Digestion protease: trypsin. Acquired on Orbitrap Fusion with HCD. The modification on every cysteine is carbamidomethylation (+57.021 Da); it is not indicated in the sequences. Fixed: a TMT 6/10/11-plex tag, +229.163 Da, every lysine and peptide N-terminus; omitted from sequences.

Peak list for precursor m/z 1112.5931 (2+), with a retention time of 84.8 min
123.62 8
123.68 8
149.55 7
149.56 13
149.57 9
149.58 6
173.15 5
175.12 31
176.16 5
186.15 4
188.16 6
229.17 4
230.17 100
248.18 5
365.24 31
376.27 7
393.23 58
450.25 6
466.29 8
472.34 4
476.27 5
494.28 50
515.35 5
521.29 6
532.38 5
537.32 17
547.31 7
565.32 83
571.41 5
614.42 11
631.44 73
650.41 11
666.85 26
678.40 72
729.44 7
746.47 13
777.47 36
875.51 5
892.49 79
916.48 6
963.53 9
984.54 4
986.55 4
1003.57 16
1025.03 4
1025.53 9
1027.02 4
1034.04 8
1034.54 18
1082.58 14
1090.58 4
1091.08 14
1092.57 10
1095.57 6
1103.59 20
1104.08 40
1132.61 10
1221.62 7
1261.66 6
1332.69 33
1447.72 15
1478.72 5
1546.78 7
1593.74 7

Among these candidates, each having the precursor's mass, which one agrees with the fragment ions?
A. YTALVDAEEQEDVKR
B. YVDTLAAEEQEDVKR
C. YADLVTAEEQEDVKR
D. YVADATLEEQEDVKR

Answer: A
b and y ions matched in the spectrum: 25 for A, 19 for B, 19 for C and 16 for D.

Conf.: near certain
Peak labels:
175.12,y(1)
230.17,whole tag
365.24,a(1)
393.23,b(1)
466.29,a(2)
476.27,b(2)-18
494.28,b(2)
515.35,y(2)-17
532.38,y(2)
537.32,a(3)
547.31,b(3)-18
565.32,b(3)
614.42,y(3)-17
631.44,y(3)
650.41,a(4)
666.85,y(9)^2
678.40,b(4)
729.44,y(4)-17
746.47,y(4)
777.47,b(5)
875.51,y(5)
892.49,b(6)
916.48,y(14)^2
963.53,b(7)
986.55,y(6)-17
1003.57,y(6)
1025.53,b(14)^2
1092.57,b(8)
1103.59,parent-18^2
1104.08,parent-17^2
1132.61,y(7)
1221.62,b(9)
1261.66,y(8)
1332.69,y(9)
1447.72,y(10)
1478.72,b(11)
1546.78,y(11)
1593.74,b(12)